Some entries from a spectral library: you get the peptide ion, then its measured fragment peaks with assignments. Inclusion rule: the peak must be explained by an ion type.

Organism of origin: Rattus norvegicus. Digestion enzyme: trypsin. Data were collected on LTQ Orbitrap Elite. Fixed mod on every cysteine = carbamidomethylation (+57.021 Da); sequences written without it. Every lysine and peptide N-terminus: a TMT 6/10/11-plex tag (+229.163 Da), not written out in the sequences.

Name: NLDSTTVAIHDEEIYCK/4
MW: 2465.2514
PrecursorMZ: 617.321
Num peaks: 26
110.071 455 imm. H
133.043 86 imm. C(cam)
136.076 999 imm. Y
230.170 542 whole tag
253.093 181 internal-HD
268.657 79 y2++
344.214 84 b1
376.276 723 y1
382.136 89 internal-HDE
457.298 90 b2
511.179 170 internal-HDEE
536.307 876 y2
572.325 199 b3
641.352 120 b10++
659.357 80 b4
661.818 53 y8++
698.868 244 b11++
699.370 426 y3
760.407 62 b5
763.388 225 b12++
827.910 347 b13++
843.441 92 b6-H2O
861.452 140 b6
960.521 110 b7
1031.558 276 b8
1144.643 203 b9
Chance of being right: 99%

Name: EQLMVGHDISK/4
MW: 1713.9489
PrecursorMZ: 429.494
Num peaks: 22
102.055 77 imm. E
104.053 231 imm. M
110.071 607 imm. H
230.170 575 whole tag
294.156 126 internal-VGH
310.115 233 internal-GHD
331.220 101 a1
359.213 367 b1
376.276 839 y1
409.185 110 internal-VGHD
414.744 117 y5++
443.255 112 y6++
459.276 198 a2
463.307 523 y2
487.271 999 b2
492.790 86 y7++
558.308 144 y8++
572.361 165 a3
576.392 360 y3
583.332 111 b3-NH3
600.355 292 b3
691.419 475 y4
Chance of being right: 99%

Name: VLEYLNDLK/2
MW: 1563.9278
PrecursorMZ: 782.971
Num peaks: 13
230.170 999 whole tag
301.244 356 a1
329.239 480 b1
376.276 494 y1
442.325 176 b2
489.361 464 y2
571.367 340 b3
604.389 122 y3
718.433 95 y4
734.431 323 b4
831.521 104 y5
847.526 114 b5
1236.714 108 y8
Chance of being right: 99%